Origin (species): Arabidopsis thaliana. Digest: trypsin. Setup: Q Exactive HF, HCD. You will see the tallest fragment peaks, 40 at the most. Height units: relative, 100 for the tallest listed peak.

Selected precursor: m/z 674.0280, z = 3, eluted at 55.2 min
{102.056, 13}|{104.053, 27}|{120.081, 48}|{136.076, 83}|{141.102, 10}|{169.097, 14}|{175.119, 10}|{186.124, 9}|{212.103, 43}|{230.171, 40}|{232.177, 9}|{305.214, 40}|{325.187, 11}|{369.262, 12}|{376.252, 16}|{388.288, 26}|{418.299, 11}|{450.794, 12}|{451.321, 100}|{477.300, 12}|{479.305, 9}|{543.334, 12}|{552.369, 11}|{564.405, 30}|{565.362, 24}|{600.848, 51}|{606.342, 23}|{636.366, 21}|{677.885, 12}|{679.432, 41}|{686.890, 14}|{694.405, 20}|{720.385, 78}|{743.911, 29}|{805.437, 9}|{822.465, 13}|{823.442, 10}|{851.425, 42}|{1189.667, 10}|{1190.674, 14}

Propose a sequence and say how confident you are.
[+304.2071]-ATENMYGGNVDLK[+304.2071]
ID confidence: 99%

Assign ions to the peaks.
451.321 -> y1; 564.405 -> y2; 679.432 -> y3; 376.252 -> b1; 477.300 -> b2; 606.342 -> b3; 720.385 -> b4; 851.425 -> b5; 102.056 -> E immonium; 104.053 -> M immonium; 136.076 -> Y immonium; 305.214 -> whole tag